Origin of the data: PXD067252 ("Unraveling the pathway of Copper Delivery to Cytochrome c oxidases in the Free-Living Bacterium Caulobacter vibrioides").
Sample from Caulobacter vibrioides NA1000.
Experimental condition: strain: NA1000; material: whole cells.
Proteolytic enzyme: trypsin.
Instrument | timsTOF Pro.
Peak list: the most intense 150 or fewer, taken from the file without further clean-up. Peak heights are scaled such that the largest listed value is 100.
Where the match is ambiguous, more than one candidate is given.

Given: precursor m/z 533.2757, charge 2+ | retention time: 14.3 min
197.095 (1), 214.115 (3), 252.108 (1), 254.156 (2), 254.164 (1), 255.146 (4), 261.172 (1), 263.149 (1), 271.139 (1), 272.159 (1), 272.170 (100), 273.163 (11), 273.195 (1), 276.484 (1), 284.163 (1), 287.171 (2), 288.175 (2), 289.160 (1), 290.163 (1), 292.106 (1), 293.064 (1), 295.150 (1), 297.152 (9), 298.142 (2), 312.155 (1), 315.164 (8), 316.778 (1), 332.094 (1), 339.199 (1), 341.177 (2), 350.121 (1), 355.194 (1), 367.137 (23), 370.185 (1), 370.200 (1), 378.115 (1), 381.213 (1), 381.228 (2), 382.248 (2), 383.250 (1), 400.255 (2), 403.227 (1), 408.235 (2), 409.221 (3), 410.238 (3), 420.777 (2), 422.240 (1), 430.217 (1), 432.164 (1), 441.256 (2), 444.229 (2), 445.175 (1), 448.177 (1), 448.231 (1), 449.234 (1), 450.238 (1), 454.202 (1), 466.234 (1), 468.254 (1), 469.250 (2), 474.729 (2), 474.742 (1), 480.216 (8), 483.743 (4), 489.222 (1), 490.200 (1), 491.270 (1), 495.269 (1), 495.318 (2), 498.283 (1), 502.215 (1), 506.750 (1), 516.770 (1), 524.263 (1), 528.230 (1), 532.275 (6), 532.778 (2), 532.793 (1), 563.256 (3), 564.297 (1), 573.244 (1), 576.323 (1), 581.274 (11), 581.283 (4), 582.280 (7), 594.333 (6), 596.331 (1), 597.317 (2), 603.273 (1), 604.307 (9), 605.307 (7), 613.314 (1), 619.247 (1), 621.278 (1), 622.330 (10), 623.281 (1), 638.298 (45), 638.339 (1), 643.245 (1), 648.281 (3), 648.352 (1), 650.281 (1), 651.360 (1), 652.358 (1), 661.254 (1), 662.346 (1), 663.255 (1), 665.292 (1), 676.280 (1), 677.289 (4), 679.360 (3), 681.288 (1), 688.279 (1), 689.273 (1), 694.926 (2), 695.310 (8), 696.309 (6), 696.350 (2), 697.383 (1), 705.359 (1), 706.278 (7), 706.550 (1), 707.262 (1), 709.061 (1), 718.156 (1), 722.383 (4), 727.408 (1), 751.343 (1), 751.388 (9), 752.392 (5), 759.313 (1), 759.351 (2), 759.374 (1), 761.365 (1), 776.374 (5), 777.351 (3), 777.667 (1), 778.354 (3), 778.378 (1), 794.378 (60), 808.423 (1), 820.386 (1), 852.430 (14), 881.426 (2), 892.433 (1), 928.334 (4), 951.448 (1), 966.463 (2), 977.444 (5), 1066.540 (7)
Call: VNTLGHGDPR, 99%
Elemental formula: C44H72N16O15
Share of listed intensity explained: 62%
Protein match: Acetylornithine aminotransferase 1 (argD1, Q9AAL3)
Protein positions: 40-49
Observed mass: 1064.537 Da
Order taken from the database: P9-R10
Fragment matches: 272.170: y2, 581.283: y5, 638.298: y6, 751.388: y7, 852.430: y8, 966.463: y9, 483.743: y9^2, 214.115: b2, 315.164: b3, 622.330: b6, 679.360: b7, 794.378: b8, 255.146: y2-NH3, 621.278: y6-NH3, 474.742: y9-H2O^2, 197.095: b2-NH3, 297.152: b3-H2O, 298.142: b3-NH3, 410.238: b4-H2O, 604.307: b6-H2O, 776.374: b8-H2O, 777.351: b8-NH3, 287.171: a3, 594.333: a6, 651.360: a7, 524.263: parent-H2O^2, 252.108: GHG internal, 272.159: TLG internal, 367.137: GHGD internal, 409.221: TLGH internal, 605.307: b6-H2O iso1, 752.392: y7 iso1